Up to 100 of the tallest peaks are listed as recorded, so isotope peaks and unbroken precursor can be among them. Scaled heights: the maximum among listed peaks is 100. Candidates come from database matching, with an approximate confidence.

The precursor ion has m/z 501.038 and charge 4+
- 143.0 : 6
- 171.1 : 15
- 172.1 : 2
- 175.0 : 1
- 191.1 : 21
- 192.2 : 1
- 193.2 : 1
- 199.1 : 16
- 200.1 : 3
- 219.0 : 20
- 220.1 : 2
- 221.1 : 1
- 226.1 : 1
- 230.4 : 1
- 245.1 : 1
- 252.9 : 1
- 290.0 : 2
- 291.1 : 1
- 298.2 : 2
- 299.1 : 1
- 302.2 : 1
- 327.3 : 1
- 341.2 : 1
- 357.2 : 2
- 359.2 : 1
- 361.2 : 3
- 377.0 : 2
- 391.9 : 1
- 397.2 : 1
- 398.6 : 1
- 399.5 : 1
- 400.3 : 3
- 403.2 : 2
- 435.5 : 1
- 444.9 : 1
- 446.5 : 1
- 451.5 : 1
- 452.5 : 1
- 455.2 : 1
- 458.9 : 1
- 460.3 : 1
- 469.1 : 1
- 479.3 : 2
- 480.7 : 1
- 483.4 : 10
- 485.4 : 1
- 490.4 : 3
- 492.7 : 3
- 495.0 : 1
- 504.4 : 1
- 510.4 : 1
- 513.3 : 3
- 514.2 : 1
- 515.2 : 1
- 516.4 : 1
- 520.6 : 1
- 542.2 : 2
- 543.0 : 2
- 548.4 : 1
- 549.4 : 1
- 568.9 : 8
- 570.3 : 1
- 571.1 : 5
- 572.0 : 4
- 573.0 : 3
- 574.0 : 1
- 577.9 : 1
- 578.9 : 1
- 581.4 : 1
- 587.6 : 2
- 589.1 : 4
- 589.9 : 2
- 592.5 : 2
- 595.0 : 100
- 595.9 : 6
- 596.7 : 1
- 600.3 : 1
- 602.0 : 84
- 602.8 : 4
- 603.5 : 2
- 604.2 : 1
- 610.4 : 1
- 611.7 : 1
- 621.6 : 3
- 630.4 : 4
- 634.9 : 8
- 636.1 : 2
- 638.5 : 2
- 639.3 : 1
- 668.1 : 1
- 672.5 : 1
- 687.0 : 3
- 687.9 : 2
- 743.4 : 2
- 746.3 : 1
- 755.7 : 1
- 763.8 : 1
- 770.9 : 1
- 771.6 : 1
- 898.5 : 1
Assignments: 602.0 y11++ | 568.9 y15+++ | 199.1 b2 | 298.2 b3 | 400.3 b7++ | 603.5 b11++ | 171.1 a2
Leading candidate: VVVSEERPVPLSQHVAVR, probability 0.75; else none of these, probability 0.25
Observed mass: 2000.123 Da

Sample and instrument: The sample analysed here came from Cutibacterium granulosum DSM 20700. The proteins were cleaved with trypsin. The mass spectrometer used was Orbitrap Fusion Lumos, with CID as the fragmentation method. Fragment m/z values are accurate only to about 0.5.